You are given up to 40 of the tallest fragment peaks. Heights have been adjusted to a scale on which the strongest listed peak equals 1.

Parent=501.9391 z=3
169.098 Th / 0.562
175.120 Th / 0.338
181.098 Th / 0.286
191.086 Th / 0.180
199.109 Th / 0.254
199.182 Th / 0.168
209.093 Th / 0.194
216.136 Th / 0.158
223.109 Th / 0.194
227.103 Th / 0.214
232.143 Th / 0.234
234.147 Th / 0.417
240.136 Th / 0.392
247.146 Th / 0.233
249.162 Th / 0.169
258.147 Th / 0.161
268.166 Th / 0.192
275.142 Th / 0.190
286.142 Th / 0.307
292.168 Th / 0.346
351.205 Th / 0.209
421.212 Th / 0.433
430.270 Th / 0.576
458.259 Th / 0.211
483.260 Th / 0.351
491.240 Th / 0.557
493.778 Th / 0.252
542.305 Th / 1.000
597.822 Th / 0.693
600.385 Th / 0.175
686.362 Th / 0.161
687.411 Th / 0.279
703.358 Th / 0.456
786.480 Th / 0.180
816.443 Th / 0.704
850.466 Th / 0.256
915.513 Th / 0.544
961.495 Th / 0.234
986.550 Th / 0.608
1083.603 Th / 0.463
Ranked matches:
- YKEPAVIH[Carbamidomethyl]FQSK: 70%
Explained peaks: PA internal = 169.10 | EP-CO internal = 199.11 | EP-H2O internal = 209.09 | y2-H2O = 216.14 | EP internal = 227.10 | y2 = 234.15 | KE-H2O internal = 240.14 | KE internal = 258.15 | PAV internal = 268.17 | b2-NH3 = 275.14 | b2 = 292.17 | b3 = 421.21 | y7^2 = 458.26 | y8^2 = 493.78 | y9^2 = 542.31 | y10-H2O^2 = 597.82 | y5 = 703.36 | y6 = 816.44 | y7 = 915.51 | y8 = 986.55 | y9 = 1083.60

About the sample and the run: The sample material stems from Bombyx mori. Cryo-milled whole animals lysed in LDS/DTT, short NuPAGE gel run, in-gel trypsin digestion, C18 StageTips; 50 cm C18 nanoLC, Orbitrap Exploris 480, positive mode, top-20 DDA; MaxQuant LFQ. The proteins underwent trypsin digestion. Precursors were fragmented using HCD; instrument: Orbitrap Exploris 480.